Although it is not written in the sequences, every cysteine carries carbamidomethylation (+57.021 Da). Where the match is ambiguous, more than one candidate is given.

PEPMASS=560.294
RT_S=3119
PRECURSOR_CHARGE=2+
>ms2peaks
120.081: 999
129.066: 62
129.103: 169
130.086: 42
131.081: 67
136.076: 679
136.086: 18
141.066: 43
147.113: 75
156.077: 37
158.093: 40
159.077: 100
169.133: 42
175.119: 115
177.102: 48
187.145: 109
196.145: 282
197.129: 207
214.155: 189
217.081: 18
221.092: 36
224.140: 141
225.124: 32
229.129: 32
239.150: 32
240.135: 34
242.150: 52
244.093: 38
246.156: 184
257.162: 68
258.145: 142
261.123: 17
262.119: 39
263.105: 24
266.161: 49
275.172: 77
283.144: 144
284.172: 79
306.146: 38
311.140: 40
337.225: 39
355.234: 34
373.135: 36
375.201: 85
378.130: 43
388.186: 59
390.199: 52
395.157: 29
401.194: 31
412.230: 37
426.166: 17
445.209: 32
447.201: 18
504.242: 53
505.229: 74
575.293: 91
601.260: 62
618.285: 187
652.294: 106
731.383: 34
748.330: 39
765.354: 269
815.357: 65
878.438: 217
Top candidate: QLLFNEEAR - 0.99
Modified residues: none
Monoisotopic mass: 1118.5720 Da
Protein match: Chaperonin GroEL (groEL, Q73NH7)
Location: 4-12
Taxon: Treponema denticola
Ions assigned: 120.081: immonium F, 158.093: y1-NH3, 175.119: y1, 214.155: a2, 224.140: b2-H2O, 225.124: b2-NH3, 229.129: y2-NH3, 242.150: b2, 244.093: internal NE, 246.156: y2, 262.119: internal FN, 337.225: b3-H2O, 355.234: b3, 373.135: internal NEE, 375.201: y3, 504.242: y4, 601.260: y5-NH3, 618.285: y5, 748.330: y6-NH3, 765.354: y6, 878.438: y7
Further peaks fit a co-eluting peptide: TGFYFDDQK, 2+, precursor 560.75. Ions: 147.113: y1, 159.077: b2, 275.172: y2, 306.146: b3, 390.199: y3, 505.229: y4, 652.294: y5, 815.357: y6

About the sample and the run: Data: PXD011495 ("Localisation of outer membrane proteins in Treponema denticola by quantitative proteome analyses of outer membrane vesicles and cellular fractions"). Species: Treponema denticola ATCC 35405. Sample conditions: strain: ATCC 35405. Digest: trypsin. Spectra were acquired by HCD fragmentation; the instrument was Q Exactive.